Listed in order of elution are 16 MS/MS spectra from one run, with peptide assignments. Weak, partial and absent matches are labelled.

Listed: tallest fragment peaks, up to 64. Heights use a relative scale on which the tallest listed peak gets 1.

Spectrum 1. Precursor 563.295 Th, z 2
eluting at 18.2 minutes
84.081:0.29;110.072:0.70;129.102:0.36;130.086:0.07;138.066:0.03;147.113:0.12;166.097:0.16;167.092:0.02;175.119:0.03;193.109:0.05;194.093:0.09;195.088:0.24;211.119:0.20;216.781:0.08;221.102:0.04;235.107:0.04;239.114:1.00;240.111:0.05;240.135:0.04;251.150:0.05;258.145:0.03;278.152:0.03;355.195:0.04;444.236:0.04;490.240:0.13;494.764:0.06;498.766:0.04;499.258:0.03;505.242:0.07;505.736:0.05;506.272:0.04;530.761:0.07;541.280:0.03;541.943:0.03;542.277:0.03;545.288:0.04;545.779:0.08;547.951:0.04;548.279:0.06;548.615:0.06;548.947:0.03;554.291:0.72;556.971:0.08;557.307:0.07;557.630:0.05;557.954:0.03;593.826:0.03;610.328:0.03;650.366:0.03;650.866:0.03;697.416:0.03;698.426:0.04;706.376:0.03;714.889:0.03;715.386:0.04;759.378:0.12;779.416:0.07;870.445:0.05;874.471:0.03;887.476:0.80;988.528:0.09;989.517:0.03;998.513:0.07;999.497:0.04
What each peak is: b2 (239.114), y8 (887.476), precursor-H2O 2+ (554.291), H immonium (110.072), y1-H2O (129.102), K-NH3 immonium (84.081), a2 (211.119), b9 2+ (490.240), y1 (147.113), y9 (988.528), y1-NH3 (130.086), y9 2+ (494.764), y8-NH3 (870.445), b5 (506.272), y8 2+ (444.236), b2-H2O (221.102), y2 (278.152), int(PAVRGE) (610.328)
Putative peptide: HTPAVRGEMK (confidence 95%)

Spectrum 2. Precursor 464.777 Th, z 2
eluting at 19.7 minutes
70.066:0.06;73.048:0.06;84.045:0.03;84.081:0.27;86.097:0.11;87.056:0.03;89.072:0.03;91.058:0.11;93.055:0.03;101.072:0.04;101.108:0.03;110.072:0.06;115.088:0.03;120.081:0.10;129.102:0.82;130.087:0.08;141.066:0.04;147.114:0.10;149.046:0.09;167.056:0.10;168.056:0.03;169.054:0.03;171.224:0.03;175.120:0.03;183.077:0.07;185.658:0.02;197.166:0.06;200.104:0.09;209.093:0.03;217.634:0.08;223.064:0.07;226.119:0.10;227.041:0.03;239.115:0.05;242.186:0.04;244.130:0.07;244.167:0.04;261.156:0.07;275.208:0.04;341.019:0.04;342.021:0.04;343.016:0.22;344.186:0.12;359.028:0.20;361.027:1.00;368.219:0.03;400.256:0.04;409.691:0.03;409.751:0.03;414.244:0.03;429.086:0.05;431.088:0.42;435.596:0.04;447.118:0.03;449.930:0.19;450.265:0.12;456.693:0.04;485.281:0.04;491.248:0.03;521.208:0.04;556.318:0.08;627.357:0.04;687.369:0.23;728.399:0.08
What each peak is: y1-H2O (129.102), K-NH3 immonium (84.081), y6 (687.369), y6 2+ (344.186), L/I immonium (86.097), y1 (147.114), y1-NH3 (130.087), P immonium (70.066), b2 (242.186), E-H2O immonium (84.045), a1 (101.108), N immonium (87.056), y4 (491.248)
Putative peptide: KIPVENTK (confidence 70%)

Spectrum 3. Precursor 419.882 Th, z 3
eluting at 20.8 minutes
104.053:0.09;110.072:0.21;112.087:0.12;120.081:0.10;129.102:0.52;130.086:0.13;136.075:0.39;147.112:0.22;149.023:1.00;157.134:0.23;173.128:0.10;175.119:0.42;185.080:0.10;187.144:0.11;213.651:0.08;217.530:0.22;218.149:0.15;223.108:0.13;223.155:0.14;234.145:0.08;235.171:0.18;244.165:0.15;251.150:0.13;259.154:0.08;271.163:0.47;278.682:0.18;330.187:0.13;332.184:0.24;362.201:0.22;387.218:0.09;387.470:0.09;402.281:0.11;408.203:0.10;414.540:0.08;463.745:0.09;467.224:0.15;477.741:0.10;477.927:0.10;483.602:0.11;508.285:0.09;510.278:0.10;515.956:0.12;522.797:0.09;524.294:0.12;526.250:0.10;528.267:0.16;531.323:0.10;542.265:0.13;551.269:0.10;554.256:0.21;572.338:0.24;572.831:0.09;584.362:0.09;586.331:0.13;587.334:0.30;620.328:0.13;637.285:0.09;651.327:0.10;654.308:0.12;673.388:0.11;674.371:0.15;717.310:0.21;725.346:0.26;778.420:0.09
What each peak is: b4 2+ (271.163), y1 (175.119), Y immonium (136.075), y4 (554.256), y5 (717.310), y3 (467.224), b8 2+ (542.265), b4-NH3 (524.294), R-NH3 immonium (112.087), b7 2+ (477.741), b3 2+ (213.651)
Putative peptide: LRRDYSYER (confidence 99%)

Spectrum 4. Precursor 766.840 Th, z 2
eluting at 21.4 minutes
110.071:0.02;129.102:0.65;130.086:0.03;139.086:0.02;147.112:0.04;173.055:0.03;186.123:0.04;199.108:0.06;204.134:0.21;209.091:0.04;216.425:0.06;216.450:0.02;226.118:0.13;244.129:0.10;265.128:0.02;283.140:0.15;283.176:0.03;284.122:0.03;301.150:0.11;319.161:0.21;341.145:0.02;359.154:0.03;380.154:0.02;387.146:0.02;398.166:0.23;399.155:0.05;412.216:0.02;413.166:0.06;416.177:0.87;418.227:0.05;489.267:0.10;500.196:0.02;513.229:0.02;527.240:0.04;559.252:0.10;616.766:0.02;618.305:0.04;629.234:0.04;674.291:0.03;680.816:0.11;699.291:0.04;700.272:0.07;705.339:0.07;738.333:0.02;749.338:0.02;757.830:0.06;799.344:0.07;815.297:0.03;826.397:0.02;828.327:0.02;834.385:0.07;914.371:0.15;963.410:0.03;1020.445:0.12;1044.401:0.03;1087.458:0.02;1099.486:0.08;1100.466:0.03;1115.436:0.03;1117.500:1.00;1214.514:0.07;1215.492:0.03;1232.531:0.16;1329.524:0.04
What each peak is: y11 (1117.500), b4 (416.177), y1-H2O (129.102), b4-H2O (398.166), y2 (204.134), y3 (319.161), y12 (1232.531), b3-H2O (283.140), y10 (1020.445), y13 2+ (680.816), b3 (301.150), y5 (489.267), int(DK) (244.129), y11 2+ (559.252), y11-H2O (1099.486), b12 (1214.514), y7 (705.339), y8 (834.385), int(PGEE) (413.166), precursor-H2O 2+ (757.830), b4-NH3 (399.155), y4 (418.227), b7 (699.291), b13 (1329.524), y6 (618.305), y1 (147.112), y2-H2O (186.123), b11 (1115.436), y9 (963.410), b3-NH3 (284.122), y11-NH3 (1100.466), b2 (173.055), y12-NH3 (1215.492), int(DKD) (359.154), y1-NH3 (130.086), b10 (1044.401), int(PGEES) (500.196), y12 2+ (616.766), a11 (1087.458), b8 (828.327), b7-H2O 2+ (341.145), b5 (513.229), y14 2+ (738.333)
Putative peptide: GDKDPGEESEAVDGK (confidence 99%)

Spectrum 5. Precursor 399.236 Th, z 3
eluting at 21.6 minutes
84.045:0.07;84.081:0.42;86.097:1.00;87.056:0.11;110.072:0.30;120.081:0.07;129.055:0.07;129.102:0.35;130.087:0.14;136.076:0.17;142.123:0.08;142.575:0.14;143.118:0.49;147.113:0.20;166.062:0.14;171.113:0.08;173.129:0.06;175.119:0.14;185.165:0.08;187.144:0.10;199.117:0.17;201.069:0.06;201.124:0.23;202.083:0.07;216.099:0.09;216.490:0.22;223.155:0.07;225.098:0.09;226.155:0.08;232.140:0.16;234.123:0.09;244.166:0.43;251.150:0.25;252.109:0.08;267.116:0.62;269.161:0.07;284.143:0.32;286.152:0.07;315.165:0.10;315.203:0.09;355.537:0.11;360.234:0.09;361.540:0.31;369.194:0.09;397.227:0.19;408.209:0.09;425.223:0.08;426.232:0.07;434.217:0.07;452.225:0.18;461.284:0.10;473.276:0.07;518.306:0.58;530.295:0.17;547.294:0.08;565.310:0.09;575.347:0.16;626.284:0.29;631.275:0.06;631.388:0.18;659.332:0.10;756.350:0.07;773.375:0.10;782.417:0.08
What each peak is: L/I immonium (86.097), y5 (518.306), K-NH3 immonium (84.081), y10 3+ (361.540), H immonium (110.072), b2 (251.150), b4 (452.225), y6 (631.388), y2 (232.140), y1 (175.119), N immonium (87.056), int(NSL) (315.165), y4 (461.284), b5 (565.310), y3 (360.234), b5-H2O (547.294), a2 (223.155), b4-H2O (434.217), y9 2+ (473.276)
Putative peptide: LHNSLIGTKGR (confidence 99%)

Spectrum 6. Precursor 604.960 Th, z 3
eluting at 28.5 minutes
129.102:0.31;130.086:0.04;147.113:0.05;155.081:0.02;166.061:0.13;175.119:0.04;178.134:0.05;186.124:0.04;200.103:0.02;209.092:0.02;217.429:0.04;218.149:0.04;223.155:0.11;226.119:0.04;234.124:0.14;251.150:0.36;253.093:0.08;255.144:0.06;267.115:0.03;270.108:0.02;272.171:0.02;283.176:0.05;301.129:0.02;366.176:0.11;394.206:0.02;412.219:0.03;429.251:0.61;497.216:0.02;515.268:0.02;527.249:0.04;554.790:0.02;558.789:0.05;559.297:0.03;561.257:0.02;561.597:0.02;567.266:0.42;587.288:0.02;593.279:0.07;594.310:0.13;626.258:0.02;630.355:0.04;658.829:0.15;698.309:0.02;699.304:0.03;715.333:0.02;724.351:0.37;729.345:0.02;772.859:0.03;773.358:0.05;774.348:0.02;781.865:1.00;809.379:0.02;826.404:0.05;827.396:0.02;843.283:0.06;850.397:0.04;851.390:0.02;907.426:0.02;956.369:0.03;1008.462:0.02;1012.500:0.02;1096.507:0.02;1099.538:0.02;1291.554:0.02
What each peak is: y15 2+ (781.865), y8 2+ (429.251), y16 3+ (567.266), y14 2+ (724.351), b2 (251.150), y13 2+ (658.829), y12 2+ (594.310), b3 (366.176), a2 (223.155), int(HD) (253.093), y2-NH3 (255.144), y15-NH3 2+ (773.358), y11 2+ (558.789), y16 2+ (850.397), y3 2+ (186.124), y1 (175.119), y6 (630.355), b9 (956.369), y15-H2O 2+ (772.859), b5 (626.258), y2 (272.171), y10 2+ (515.268), b4 (497.216), y11-NH3 (1099.538)
Putative peptide: LHDMEASGDARATSVPR (confidence 99%)

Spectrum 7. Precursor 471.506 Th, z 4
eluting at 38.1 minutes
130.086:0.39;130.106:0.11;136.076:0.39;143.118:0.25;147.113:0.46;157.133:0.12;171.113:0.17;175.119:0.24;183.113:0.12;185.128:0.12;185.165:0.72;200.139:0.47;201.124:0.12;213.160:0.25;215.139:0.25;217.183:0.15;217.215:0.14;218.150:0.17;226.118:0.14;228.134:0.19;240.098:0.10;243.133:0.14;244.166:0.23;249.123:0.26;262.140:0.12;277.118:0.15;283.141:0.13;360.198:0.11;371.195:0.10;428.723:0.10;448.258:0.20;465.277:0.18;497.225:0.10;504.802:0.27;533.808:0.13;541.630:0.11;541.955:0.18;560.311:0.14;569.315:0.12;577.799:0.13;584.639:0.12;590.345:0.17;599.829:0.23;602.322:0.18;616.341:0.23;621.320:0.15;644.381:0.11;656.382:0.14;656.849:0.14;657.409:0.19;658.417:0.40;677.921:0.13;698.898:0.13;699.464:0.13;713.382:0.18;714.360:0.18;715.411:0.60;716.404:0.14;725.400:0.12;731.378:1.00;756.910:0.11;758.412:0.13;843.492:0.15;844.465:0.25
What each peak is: y1 (147.113), y1-NH3 (130.086), Y immonium (136.076), a2 (215.139), y10 2+ (599.829), y12 2+ (713.382), y11 2+ (656.382), b2 (243.133), y13 2+ (756.910), b3 (371.195)
Putative peptide: LEQSNIVKERGTAYFK (confidence 90%)

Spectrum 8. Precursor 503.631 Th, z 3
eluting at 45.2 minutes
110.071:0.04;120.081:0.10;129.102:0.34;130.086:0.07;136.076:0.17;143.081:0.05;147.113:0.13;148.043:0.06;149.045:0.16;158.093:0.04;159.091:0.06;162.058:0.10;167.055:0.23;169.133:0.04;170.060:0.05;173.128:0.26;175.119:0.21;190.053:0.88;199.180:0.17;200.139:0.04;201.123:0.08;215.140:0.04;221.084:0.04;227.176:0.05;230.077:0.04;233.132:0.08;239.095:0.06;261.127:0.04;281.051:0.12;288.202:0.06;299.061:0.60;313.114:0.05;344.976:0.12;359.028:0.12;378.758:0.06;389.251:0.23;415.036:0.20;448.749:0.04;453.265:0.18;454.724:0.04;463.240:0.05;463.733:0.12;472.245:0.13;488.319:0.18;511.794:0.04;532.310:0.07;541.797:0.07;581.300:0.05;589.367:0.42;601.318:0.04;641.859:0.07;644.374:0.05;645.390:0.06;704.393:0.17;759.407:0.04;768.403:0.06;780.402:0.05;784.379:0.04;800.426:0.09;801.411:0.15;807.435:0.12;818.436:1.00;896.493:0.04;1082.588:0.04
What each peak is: y1 (175.119), a2 (199.180), y11 2+ (641.859), y9 2+ (541.797), y6 (768.403), y2 (288.202), b2 (227.176), y7 (896.493), y1-NH3 (158.093), H immonium (110.071), y7 2+ (448.749), y9 (1082.588)
Putative peptide: IITVSVKEDVHLR (confidence 90%)

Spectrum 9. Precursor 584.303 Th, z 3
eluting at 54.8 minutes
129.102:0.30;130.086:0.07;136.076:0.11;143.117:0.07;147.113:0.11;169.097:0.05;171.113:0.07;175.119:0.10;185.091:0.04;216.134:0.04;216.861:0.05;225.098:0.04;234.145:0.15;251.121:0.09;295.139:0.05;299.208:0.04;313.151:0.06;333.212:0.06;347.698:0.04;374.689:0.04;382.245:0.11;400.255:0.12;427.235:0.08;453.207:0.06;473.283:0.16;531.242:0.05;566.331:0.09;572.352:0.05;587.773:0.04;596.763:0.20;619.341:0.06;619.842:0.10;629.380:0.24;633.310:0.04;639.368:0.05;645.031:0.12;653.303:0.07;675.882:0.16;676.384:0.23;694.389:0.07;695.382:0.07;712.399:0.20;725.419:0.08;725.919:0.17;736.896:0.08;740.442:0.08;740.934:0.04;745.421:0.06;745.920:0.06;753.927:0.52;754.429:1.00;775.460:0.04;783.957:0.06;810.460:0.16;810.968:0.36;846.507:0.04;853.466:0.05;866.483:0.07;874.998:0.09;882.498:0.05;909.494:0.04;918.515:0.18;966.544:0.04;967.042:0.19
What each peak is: y1-H2O (129.102), b10 2+ (596.763), y2 (234.145), y1 (147.113), a2 (251.121), y13 2+ (736.896), b11 2+ (653.303), y1-NH3 (130.086), b7 2+ (453.207), y3 (333.212), y7 (775.460), y2-H2O (216.134)
Putative peptide: MFGRHFEATDILVSK (confidence 90%)
Probable second peptide in the scan: KGLTPSQIGVILRDSHGVAQVR (4+), giving y1 (175.119), b3 (299.208), b4 (400.255), y4 (473.283), y5 (572.352), b7 (712.399), y8 (853.466), b9 (882.498)

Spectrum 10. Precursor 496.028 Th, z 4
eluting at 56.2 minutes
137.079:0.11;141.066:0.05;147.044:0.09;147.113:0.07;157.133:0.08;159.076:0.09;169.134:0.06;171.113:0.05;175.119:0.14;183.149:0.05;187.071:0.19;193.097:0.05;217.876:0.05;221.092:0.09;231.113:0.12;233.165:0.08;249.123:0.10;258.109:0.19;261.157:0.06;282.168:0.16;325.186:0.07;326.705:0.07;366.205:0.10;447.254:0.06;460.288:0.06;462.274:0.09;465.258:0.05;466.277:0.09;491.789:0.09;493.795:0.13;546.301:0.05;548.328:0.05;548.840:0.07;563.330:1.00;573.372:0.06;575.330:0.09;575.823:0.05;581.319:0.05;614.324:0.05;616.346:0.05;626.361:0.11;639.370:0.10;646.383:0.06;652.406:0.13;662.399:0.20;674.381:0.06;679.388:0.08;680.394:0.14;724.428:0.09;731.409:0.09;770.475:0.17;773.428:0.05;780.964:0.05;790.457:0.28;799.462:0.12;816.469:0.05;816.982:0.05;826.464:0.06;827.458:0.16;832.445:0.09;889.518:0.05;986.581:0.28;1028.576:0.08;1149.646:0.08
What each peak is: y4 (563.330), y8 (986.581), y6 (790.457), y5 (662.399), int(GE) (187.071), int(GEA) (258.109), y4 2+ (282.168), y1 (175.119), y8 2+ (493.795), y10 2+ (639.370), b8 (832.445), y9 2+ (575.330), b2 (221.092), int(GIKY) (462.274), y12 2+ (724.428), y3 (466.277), int(GE-CO) (159.076), y9 (1149.646), int(PVQ) (325.186), y4-NH3 (546.301), y7 (889.518), int(LG) (171.113), a2 (193.097), y13 2+ (780.964), y6-NH3 (773.428)
Putative peptide: YGEALGIKYPVQVPYKR (confidence 99%)

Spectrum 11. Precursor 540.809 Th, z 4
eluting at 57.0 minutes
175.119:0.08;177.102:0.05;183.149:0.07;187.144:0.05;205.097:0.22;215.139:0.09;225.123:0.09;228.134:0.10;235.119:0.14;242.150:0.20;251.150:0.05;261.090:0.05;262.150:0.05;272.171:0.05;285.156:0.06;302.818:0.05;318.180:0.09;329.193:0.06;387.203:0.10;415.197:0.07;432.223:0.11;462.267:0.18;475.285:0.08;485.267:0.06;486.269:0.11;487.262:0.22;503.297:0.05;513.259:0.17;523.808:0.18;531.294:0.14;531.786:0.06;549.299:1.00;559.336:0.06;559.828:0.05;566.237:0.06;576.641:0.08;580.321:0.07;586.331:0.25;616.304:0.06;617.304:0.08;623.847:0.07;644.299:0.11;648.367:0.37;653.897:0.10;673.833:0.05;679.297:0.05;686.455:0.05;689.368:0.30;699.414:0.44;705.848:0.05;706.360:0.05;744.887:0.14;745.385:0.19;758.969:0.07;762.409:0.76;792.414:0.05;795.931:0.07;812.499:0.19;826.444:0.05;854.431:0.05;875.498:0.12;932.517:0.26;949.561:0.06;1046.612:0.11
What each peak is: b4 (513.259), b5 (644.299), y11 2+ (653.897), b10 2+ (617.304), y13 2+ (758.969), a4 (485.267), a5 (616.304), y6 (686.455), b7 (854.431), a7 (826.444), b11 2+ (673.833)
Putative peptide: MRPQMPIHQNLKELLAIK (confidence 90%)
Probable second peptide in the scan: FGLNVSSISR (2+), giving y1 (175.119), b2 (205.097), y2 (262.150), b3 (318.180), b4 (432.223), y4 (462.267), b5 (531.294), y5 (549.299), y6 (648.367), y7 (762.409), y8 (875.498), y9 (932.517)

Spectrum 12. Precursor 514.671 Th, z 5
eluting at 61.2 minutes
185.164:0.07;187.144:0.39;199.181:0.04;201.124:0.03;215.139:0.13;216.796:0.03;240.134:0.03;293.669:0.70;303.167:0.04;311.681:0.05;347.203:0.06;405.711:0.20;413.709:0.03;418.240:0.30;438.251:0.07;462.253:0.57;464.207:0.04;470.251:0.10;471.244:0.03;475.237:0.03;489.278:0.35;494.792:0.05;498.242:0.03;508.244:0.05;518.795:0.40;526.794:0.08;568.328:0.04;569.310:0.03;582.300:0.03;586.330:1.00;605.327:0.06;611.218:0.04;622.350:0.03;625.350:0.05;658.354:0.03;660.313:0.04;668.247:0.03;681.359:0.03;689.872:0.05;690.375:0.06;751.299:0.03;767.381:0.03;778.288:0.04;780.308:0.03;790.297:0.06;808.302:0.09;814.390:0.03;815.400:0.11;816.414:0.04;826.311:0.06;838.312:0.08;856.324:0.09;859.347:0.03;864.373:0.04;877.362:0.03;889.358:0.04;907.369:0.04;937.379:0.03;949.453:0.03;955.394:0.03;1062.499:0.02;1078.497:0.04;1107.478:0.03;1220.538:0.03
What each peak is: y8 2+ (462.253), y9 2+ (518.795), a2 (187.144), y7 2+ (405.711), b2 (215.139), b15-NH3 2+ (815.400), y5-NH3 (605.327), y12 2+ iso1 (690.375), y12 2+ (689.872), y11 2+ (625.350), y5 2+ (311.681), y10 2+ (568.328), y5-NH3 2+ (303.167), b10 (1078.497), b14 2+ (767.381), y12-NH3 2+ (681.359), y5 (622.350)
Putative peptide: TIIDKSSEM[Oxidation]GIENVILGMPHRGR (confidence 90%)

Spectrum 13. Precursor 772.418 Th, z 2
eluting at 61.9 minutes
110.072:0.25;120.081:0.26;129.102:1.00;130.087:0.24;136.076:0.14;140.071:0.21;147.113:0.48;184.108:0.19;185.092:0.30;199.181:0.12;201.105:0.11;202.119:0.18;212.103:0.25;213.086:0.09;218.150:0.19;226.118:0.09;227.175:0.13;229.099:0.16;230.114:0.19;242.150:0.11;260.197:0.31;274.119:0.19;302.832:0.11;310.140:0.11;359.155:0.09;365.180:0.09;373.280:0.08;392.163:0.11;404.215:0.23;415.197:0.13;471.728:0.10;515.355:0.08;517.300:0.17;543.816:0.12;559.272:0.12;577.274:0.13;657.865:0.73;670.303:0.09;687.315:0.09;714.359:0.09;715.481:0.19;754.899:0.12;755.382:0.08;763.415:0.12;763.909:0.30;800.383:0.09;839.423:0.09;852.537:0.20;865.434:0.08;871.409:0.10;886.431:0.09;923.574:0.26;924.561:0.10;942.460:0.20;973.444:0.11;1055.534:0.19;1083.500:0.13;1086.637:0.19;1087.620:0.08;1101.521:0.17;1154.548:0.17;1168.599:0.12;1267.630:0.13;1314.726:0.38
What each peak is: y1-H2O (129.102), y12 2+ (657.865), y1 (147.113), y12 (1314.726), y2 (260.197), precursor-NH3 2+ (763.909), y9 (923.574), b2-H2O (212.103), H immonium (110.072), y1-NH3 (130.087), y8 (852.537), y10 (1086.637), y7 (715.481), b2 (230.114), a2 (202.119), b11-NH3 (1154.548), int(PM) (229.099), Y immonium (136.076), int(LL) (227.175), b10-NH3 (1083.500), b12-NH3 (1267.630), b11-H2O 2+ (577.274), int(LL-CO) (199.181), precursor-H2O 2+ (763.415), y10 2+ (543.816), int(PM-CO) (201.105), int(PMY) (392.163), b3-NH3 (310.140), b2-NH3 (213.086), y5 (515.355), y3 (373.280)
Putative peptide: QTPMYAHSIAALLK (confidence 99%)

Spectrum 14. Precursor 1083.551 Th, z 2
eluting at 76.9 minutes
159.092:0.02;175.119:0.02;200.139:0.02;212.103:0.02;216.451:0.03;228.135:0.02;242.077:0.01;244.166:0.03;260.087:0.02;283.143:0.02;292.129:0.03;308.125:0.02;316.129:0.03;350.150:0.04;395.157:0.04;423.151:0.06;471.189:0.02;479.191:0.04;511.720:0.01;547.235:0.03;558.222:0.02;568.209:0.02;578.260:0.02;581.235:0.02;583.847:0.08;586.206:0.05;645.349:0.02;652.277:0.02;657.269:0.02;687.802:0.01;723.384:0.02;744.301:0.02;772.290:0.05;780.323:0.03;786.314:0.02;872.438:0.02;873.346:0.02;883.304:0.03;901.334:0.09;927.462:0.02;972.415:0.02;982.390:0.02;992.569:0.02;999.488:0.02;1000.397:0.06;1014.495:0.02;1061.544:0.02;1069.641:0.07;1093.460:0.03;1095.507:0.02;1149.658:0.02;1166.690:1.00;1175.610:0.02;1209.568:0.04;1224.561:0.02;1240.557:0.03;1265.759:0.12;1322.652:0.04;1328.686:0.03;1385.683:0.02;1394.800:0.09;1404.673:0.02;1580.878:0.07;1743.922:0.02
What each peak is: y10 (1166.690), y11 (1265.759), b7 (901.334), y12 (1394.800), y10 2+ (583.847), y9 (1069.641), y13 (1580.878), b8 (1000.397), b4 (423.151), b5 (586.206), b6 (772.290), a4 (395.157), int(YWE) (479.191), int(YW) (350.150), int(WE) (316.129), y10-NH3 (1149.658), a5 (558.222), a7 (873.346), y1 (175.119), int(VQ) (228.135), int(SGY) (308.125), int(YWEV) (578.260), y14 (1743.922), int(VQ-CO) (200.139), a6 (744.301), b5-H2O (568.209), b8-H2O (982.390), int(SGYY) (471.189), a8 (972.415), W immonium (159.092), b3 (260.087), b3-H2O (242.077)
Putative peptide: DSGYYWEVPPSEVQLLKR (confidence 90%)

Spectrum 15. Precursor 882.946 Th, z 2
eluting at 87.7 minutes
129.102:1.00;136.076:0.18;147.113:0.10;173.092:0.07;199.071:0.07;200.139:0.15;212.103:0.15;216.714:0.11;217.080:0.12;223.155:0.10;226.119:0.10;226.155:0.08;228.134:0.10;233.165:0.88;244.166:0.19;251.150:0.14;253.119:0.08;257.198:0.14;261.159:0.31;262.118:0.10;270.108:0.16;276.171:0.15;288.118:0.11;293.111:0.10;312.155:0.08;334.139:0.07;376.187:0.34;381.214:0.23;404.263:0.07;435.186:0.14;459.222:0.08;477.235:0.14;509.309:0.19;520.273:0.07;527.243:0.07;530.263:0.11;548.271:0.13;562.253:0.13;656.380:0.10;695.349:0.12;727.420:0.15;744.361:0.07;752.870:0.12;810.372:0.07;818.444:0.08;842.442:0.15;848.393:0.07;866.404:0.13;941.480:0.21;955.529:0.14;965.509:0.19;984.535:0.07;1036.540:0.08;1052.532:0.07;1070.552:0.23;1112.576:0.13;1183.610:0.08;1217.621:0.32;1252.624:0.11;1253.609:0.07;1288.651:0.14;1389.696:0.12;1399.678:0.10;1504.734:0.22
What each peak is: a2 (233.165), b3 (376.187), y10 (1217.621), b2 (261.159), y9 (1070.552), y3 (381.214), y13 (1504.734), y4 (509.309), int(DTA-H2O) (270.108), int(FK) (276.171), y7 (842.442), y6 (727.420), int(DTAF) (435.186), y11 (1288.651), int(KK) (257.198), y8 (955.529), b4 (477.235), b5 (548.271), y13 2+ (752.870), y12 (1389.696), int(DT) (217.080), b5-H2O (530.263), int(DTA) (288.118), y5 (656.380), y2 (253.119), b4-H2O (459.222), b7 (810.372), y13-NH3 2+ (744.361), a5 (520.273), int(FKK) (404.263), int(TA) (173.092), int(DT-H2O) (199.071), int(AFD) (334.139)
Putative peptide: FLDTAFDLDAFKKFS (confidence 99%)

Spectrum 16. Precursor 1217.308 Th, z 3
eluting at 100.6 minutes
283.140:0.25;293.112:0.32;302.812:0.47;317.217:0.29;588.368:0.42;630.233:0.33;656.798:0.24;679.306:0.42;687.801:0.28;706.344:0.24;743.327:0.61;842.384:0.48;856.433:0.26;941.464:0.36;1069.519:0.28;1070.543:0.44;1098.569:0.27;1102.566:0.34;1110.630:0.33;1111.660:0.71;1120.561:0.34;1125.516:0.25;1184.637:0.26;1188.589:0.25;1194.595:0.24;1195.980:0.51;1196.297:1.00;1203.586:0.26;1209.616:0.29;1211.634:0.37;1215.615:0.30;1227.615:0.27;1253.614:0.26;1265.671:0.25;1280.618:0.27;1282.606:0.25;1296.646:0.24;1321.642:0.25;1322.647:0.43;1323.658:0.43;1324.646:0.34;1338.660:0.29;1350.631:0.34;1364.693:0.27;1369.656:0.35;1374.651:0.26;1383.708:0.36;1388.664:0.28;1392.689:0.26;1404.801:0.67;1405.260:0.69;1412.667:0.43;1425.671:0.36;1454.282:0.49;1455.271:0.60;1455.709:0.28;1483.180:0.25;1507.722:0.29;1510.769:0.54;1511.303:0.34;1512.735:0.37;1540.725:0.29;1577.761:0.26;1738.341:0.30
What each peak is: b6 (743.327), b13 (1510.769), y26 2+ (1454.282), b7 (842.384), y6 (588.368), precursor-NH3 3+ (1211.634), b24 2+ (1425.671), b5 (630.233), y3 (317.217), b9 (1069.519), b11 2+ (656.798), b12 2+ (706.344)
Putative peptide: VMDM[Oxidation]HLVNIQDVVLQENLEKEDQILVSLAGLK (confidence 60%); VM[Oxidation]DMHLVNIQDVVLQENLEKEDQILVSLAGLK (confidence 30%)

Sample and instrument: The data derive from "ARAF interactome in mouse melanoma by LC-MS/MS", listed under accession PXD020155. Species sampled: Mus musculus. Sample details: strain: NRAS-mutated mouse melanoma cells; material: cultured melanoma cells; medium: HAM F-12 with 10% fetal bovine serum; extract: anti-ARAF immunoprecipitation, on-bead tryptic digest. Digestion of the proteins employed trypsin. Recorded with HCD fragmentation (instrument: Q Exactive HF-X).